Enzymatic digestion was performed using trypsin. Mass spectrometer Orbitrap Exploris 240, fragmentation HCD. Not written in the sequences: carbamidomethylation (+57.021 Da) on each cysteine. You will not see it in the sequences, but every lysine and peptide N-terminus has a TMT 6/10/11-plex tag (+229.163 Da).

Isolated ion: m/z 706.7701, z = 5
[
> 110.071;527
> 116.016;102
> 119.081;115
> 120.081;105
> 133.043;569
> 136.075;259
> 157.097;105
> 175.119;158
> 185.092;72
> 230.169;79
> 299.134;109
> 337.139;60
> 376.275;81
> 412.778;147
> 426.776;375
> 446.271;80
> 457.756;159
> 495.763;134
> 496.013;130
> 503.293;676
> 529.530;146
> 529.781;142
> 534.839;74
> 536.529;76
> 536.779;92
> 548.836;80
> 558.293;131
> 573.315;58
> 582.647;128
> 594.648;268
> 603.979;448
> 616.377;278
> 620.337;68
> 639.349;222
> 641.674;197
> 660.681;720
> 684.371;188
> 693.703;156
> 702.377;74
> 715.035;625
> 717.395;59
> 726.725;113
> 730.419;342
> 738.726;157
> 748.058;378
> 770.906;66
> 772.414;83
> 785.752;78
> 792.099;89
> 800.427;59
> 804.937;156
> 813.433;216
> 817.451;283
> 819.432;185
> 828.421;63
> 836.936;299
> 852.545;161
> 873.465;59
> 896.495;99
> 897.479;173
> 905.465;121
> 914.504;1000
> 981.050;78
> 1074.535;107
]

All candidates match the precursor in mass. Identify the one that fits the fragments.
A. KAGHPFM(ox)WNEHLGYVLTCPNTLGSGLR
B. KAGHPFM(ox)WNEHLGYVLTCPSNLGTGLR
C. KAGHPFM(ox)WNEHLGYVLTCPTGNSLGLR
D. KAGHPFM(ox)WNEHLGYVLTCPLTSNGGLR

(B)
Per candidate, the matched b and y ions number 19 for A, 23 for B, 19 for C and 19 for D.

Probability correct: 0.98
Fragment matches: immonium H = 110.071; immonium F = 120.081; immonium C(cam) = 133.043; immonium Y = 136.075; PS-CO internal = 157.097; y(1) = 175.119; PS internal = 185.092; cleaved tag = 230.169; PSN internal = 299.134; b(4)++ = 426.776; y(4) = 446.271; y(9)++ = 457.756; y(5) = 503.293; b(6)++ = 548.836; b(10)+++ = 558.293; b(11)+++ = 603.979; y(6) = 616.377; b(12)+++ = 641.674; b(13)+++ = 660.681; b(14)+++ = 715.035; y(7) = 730.419; b(15)+++ = 748.058; b(9)++ = 772.414; b(16)+++ = 785.752; y(8)-NH3 = 800.427; y(8) = 817.451; b(17)+++ = 819.432; b(10)-NH3++ = 828.421; b(10)++ = 836.936; b(4) = 852.545; y(9)-H2O = 896.495; y(9)-NH3 = 897.479; b(11)++ = 905.465; y(9) = 914.504; y(10) = 1074.535